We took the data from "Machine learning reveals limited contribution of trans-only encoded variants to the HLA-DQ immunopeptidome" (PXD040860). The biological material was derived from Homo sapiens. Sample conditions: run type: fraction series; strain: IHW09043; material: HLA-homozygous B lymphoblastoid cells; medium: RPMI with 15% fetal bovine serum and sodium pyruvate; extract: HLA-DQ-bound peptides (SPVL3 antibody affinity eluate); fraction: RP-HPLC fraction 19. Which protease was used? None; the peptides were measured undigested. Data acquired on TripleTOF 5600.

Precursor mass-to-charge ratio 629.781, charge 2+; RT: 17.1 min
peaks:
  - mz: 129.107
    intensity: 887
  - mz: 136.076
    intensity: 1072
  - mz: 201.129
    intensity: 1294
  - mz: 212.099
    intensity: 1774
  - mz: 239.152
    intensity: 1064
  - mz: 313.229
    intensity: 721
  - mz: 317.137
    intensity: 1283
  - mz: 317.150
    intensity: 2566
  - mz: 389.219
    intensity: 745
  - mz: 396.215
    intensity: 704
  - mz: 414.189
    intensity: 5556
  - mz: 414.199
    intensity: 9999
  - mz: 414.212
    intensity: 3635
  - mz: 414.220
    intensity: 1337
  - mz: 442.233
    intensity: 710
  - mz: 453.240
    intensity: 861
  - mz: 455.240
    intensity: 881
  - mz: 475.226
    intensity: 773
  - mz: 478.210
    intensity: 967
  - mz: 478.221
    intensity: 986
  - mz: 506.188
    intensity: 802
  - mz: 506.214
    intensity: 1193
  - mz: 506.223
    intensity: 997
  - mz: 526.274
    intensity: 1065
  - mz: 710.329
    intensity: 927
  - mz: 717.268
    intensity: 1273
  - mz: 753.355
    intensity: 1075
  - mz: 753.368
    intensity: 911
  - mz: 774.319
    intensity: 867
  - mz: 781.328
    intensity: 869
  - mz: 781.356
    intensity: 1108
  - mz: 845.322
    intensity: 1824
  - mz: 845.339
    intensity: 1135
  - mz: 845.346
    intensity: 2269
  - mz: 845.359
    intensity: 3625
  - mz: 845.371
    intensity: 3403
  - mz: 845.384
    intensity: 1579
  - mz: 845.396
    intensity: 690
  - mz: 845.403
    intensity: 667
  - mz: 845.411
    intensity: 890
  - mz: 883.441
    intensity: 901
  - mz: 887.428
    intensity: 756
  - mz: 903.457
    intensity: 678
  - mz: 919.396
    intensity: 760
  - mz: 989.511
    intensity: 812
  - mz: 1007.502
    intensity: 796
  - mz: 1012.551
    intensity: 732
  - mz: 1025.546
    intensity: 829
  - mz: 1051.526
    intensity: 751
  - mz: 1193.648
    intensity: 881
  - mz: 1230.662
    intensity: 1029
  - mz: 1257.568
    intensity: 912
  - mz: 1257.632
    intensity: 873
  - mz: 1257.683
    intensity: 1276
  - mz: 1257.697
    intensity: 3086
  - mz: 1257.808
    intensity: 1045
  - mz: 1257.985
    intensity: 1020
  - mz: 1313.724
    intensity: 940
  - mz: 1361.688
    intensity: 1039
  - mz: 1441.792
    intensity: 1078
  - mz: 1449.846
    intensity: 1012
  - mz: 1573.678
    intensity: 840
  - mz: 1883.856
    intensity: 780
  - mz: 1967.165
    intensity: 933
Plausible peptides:
1. M(+15.99)PGGFPGGGAPPSGG	favoured, 80%
2. MP(+15.99)GGFPGGGAPPSGG	outside chance, 5%
Positional isomers that this scan does not fully resolve.
Organism: Homo sapiens | Precursor neutral mass: 1257.547 Da
Matched peaks (best match):
y5	414.199
b10	845.359
y4	317.150
b5	506.214
y10	753.355
a5	478.210
b9-CH4SO	710.329
b9	774.319